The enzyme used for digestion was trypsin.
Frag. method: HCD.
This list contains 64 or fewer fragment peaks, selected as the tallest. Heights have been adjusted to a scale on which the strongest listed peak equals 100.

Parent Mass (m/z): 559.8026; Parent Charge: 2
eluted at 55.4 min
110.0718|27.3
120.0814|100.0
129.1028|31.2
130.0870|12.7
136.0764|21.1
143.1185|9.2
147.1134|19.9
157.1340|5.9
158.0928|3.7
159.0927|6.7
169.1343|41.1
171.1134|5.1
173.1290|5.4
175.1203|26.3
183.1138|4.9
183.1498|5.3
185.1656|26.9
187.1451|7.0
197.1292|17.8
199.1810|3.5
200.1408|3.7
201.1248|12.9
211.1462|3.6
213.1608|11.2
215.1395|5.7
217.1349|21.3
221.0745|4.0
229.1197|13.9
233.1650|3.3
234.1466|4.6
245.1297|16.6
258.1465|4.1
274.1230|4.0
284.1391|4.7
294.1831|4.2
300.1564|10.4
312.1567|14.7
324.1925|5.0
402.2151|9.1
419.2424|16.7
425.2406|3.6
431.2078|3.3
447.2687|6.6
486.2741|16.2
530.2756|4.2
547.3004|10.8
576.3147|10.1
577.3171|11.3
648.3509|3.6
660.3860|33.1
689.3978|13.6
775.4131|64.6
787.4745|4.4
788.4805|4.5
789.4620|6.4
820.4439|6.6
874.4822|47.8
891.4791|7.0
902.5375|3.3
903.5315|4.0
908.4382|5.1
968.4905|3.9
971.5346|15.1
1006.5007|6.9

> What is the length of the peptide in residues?
Length: 9 residues.

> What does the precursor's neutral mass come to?
1117.591 Da; that is (m/z − 1.00728) times 2.

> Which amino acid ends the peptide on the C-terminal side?
Arginine, symbol R.

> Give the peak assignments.
175.1203 y1
419.2424 y3
547.3004 y4
660.3860 y5
775.4131 y6
874.4822 y7
971.5346 y8
486.2741 y8 2+
245.1297 b2
158.0928 y1-NH3
402.2151 y3-NH3
530.2756 y4-NH3
217.1349 a2
169.1343 PV-CO internal
197.1292 PV internal
201.1248 DI-CO internal
229.1197 DI internal
312.1567 PVD internal
425.2406 PVDI internal
120.0814 imm. F

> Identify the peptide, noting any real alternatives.
1. FPVDIQPFR (99%)

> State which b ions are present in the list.
b2.

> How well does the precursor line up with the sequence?
The computed m/z is 559.8033; the error is therefore -1.2 ppm.

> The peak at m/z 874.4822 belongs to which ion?
The signal at m/z 874.4822 is annotated y7: the last 7 residues (VDIQPFR), charge 1+.

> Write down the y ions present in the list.
y1, y3, y4, y5, y6, y7 and y8.